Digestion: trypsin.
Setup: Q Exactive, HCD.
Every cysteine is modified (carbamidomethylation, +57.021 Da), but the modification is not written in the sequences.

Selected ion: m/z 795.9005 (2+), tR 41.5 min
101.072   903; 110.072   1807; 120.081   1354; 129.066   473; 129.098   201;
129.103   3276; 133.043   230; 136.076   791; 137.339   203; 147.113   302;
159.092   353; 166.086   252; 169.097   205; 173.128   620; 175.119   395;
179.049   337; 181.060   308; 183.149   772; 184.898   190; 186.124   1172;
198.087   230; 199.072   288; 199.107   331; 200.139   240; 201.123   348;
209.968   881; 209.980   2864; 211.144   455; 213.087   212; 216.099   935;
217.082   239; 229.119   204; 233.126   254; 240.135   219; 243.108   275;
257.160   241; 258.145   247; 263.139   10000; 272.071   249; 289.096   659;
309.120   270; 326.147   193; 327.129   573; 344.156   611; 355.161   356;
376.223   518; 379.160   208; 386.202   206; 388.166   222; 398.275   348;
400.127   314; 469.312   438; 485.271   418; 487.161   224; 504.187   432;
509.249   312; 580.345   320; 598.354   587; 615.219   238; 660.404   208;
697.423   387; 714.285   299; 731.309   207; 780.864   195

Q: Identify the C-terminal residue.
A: Residue: phenylalanine (F).

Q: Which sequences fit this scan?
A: TNQCQVEAGKVLPF
Certainty: very strong, 99%

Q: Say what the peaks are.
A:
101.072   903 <imm(Q)>; 110.072   1807 <unknown>; 120.081   1354 <imm(F)>; 129.066   473 <unknown>; 129.098   201 <unknown>;
129.103   3276 <unknown>; 133.043   230 <imm(C(cam))>; 136.076   791 <unknown>; 137.339   203 <unknown>; 147.113   302 <unknown>;
159.092   353 <unknown>; 166.086   252 <y1>; 169.097   205 <unknown>; 173.128   620 <unknown>; 175.119   395 <unknown>;
179.049   337 <unknown>; 181.060   308 <unknown>; 183.149   772 <unknown>; 184.898   190 <unknown>; 186.124   1172 <unknown>;
198.087   230 <b2-H2O>; 199.072   288 <b2-NH3>; 199.107   331 <unknown>; 200.139   240 <unknown>; 201.123   348 <unknown>;
209.968   881 <unknown>; 209.980   2864 <unknown>; 211.144   455 <unknown>; 213.087   212 <unknown>; 216.099   935 <b2>;
217.082   239 <unknown>; 229.119   204 <unknown>; 233.126   254 <unknown>; 240.135   219 <unknown>; 243.108   275 <unknown>;
257.160   241 <internal AGK>; 258.145   247 <unknown>; 263.139   10000 <y2>; 272.071   249 <unknown>; 289.096   659 <unknown>;
309.120   270 <unknown>; 326.147   193 <b3-H2O>; 327.129   573 <b3-NH3>; 344.156   611 <b3>; 355.161   356 <unknown>;
376.223   518 <y3>; 379.160   208 <unknown>; 386.202   206 <internal EAGK>; 388.166   222 <internal CQV>; 398.275   348 <internal GKVL>;
400.127   314 <unknown>; 469.312   438 <unknown>; 485.271   418 <unknown>; 487.161   224 <b4-NH3>; 504.187   432 <b4>;
509.249   312 <unknown>; 580.345   320 <unknown>; 598.354   587 <unknown>; 615.219   238 <b5-NH3>; 660.404   208 <y6>;
697.423   387 <unknown>; 714.285   299 <b6-NH3>; 731.309   207 <b6>; 780.864   195 <unknown>

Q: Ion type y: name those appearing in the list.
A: y1, y2, y3 and y6.

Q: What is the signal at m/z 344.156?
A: At m/z 344.156 the ion is b3, which denotes the first 3 residues (TNQ), charge 1+.

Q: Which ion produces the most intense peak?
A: The peak at m/z 263.139 is the ion y2, which here means the last 2 residues (PF), charge 1+.